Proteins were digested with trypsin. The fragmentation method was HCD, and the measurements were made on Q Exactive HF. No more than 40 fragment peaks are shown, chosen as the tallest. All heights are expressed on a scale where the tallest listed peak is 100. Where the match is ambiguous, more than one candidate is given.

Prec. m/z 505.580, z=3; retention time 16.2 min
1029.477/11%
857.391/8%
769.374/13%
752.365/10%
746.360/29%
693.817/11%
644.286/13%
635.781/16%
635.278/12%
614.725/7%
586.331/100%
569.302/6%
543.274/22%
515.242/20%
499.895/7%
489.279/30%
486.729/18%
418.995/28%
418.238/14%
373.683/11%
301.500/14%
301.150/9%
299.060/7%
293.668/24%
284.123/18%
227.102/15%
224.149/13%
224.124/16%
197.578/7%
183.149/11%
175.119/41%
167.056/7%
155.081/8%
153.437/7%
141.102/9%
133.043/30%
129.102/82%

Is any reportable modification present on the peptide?
Yes, it carries carbamidomethylation on C8.

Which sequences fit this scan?
  KVEEGPEC[+57.0215]PAKDR, probability 99%

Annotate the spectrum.
133.043  C(cam) immonium
155.081  int(GP)
175.119  y1
227.102  int(PE)
284.123  int(EGP)
293.668  y5^2
373.683  y6^2
418.238  y3
486.729  y8^2
489.279  y4
515.242  y9^2
543.274  b5
569.302  y5-NH3
586.331  y5
635.278  y11-H2O^2
635.781  y11-H2O^2 13C
644.286  y11^2
693.817  y12^2
746.360  y6
769.374  b7
857.391  y7-H2O
1029.477  y9

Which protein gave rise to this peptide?
SPOR domain-containing protein (OGH68_09970, A0ABY6I7G7), residues 23 to 35.